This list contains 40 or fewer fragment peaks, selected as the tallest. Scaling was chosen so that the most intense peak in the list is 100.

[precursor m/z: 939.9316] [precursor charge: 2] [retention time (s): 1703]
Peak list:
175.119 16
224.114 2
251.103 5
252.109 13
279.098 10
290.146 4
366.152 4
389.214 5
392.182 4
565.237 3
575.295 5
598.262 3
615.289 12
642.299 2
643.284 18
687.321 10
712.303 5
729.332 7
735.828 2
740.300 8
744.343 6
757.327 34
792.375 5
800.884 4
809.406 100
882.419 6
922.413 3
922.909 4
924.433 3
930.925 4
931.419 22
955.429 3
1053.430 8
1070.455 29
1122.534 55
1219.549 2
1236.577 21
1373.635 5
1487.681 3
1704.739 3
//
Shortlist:
1) DYLNHNPTDPHWVDR (very strong)
Modified residues: none
Elemental formula: C83H115N25O26
Share of listed intensity explained: 95%
Cleavages seen: 12 of 14
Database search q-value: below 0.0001
Protein: Transketolase (tkt, A0A6L9JJE9)
Residues: 43-57
Taxon: Photorhabdus laumondii
Precursor neutral mass: 1877.849 Da
Stretches of unproven order: P7-T8, P10-H11
Peaks accounted for: 175.119 (y1), 290.146 (y2), 389.214 (y3), 575.295 (y4), 809.406 (y6), 924.433 (y7), 1122.534 (y9), 1236.577 (y10), 1373.635 (y11), 687.321 (y11++), 1487.681 (y12), 744.343 (y12++), 800.884 (y13++), 882.419 (y14++), 279.098 (b2), 392.182 (b3), 643.284 (b5), 757.327 (b6), 955.429 (b8), 1070.455 (b9), 1704.739 (b14), 792.375 (y6-NH3), 1219.549 (y10-NH3), 735.828 (y12-NH3++), 740.300 (b6-NH3), 1053.430 (b9-NH3), 251.103 (a2), 615.289 (a5), 729.332 (a6), 930.925 (precursor-H2O++), 931.419 (precursor-NH3++), 224.114 (internal NH-CO), 252.109 (internal NH), 366.152 (internal NHN)

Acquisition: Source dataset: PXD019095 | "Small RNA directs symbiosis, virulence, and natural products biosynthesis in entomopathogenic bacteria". The sample was sourced from Photorhabdus laumondii. Digestion was done with trypsin. Data acquired on Q Exactive.